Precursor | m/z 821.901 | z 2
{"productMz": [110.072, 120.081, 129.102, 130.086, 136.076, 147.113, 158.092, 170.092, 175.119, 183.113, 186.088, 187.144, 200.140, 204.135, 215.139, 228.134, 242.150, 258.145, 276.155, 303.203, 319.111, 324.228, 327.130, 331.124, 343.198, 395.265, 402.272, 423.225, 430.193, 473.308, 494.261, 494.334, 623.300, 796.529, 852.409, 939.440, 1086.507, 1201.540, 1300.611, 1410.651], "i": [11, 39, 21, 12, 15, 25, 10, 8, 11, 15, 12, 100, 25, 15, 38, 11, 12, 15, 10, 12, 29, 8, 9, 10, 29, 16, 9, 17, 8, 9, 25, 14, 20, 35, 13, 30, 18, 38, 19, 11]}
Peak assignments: y1 (147.113); y2 (276.155); y3 (423.225); y4 (494.261); y5 (623.300); y7 (852.409); y8 (939.440); y9 (1086.507); y10 (1201.540); y11 (1300.611); b2 (215.139); b3 (343.198); y1-H2O (129.102); y1-NH3 (130.086); y2-H2O (258.145); y12-H2O (1410.651); a2 (187.144); int(QV-CO) (200.140); int(QV) (228.134); int(LQ) (242.150); int(TQEA) (430.193); imm. F (120.081)
Best hit: TLQVDFSTQEAFEK [very high]
Elemental formula: C73H111N17O26; Calculated monoisotopic mass: 1641.7886 Da; Explained intensity: 68%; Bonds covered: 11 of 13; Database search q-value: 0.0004; Precursor neutral mass: 1641.787 Da; Residues whose order the peaks leave open: T1-L2, T8-Q9

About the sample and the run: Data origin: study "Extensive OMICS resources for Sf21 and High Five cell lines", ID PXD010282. The study covers Spodoptera frugiperda and Trichoplusia ni. The sample: strain: Sf21; material: cells; extract: tryptic peptides, high pH reversed-phase prefractionated; method: MaxQuant Andromeda peak list, HCD FTMS. Proteins were digested with trypsin. Fragment peaks have been charge-reduced to 1+ wherever their charge could be determined.